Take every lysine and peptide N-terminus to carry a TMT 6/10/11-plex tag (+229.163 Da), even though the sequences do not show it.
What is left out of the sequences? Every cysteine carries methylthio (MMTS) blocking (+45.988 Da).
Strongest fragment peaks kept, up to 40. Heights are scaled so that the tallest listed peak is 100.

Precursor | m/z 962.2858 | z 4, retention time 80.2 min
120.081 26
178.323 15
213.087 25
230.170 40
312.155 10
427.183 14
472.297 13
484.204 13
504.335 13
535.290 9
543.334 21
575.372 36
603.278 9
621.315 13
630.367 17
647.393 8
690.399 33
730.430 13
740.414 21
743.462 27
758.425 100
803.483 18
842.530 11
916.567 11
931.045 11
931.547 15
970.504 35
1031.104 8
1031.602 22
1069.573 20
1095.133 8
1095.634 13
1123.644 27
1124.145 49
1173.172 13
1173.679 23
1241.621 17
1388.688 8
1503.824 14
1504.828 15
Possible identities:
- ELASQPDVDGFLVGGASLKPEFVDIIN[Deamidated]AKQ (firm, 99%)
Modifications: deamidation on N27
Molecular formula: C166[13C]12H284N37[15N]3O53
Precursor mass error: +1.8 ppm
Share of listed intensity explained: 89%
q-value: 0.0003
Organism: Mus musculus
Precursor neutral mass: 3845.114 Da
Residues the ladder does not order: E1-L2, P6-D7, D9-G10, G15-A16, S17-L18, P20-V23, K29-Q30
Annotated peaks:
m/z 120.081: immonium F
m/z 213.087: internal PD
m/z 230.170: tag ion
m/z 312.155: internal PDV
m/z 427.183: internal PDVD
m/z 472.297: b2
m/z 484.204: internal PDVDG
m/z 504.335: y2
m/z 543.334: b3
m/z 575.372: y3
m/z 630.367: b4
m/z 690.399: y4
m/z 730.430: y16+++
m/z 740.414: b5-H2O
m/z 758.425: b5
m/z 803.483: y5
m/z 916.567: y6
m/z 931.045: y12++
m/z 931.547: y12++ isotope
m/z 970.504: b7
m/z 1031.104: y14++
m/z 1031.602: y7
m/z 1069.573: b8
m/z 1095.133: y16++
m/z 1095.634: y16++ isotope
m/z 1123.644: y17++
m/z 1124.145: y17++ isotope
m/z 1173.172: y18++
m/z 1173.679: y18++ isotope
m/z 1241.621: b10
m/z 1388.688: b11
m/z 1503.824: y11
m/z 1504.828: y11 isotope

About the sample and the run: The sample analysed here came from Mus musculus. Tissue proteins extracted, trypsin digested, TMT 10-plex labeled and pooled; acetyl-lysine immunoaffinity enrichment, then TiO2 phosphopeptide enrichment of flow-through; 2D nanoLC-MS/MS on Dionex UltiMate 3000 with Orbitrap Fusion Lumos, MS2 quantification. Recorded for this sample: strain: C57BL/6J; material: quadriceps muscle; extract: TiO2 phosphopeptide enrichment (acetyl-lysine flow-through); sex: male; mixed groups: young, aged, aged + Corylin, pooled reference. Proteins were proteolysed with trypsin. Spectra were acquired on Orbitrap Fusion Lumos.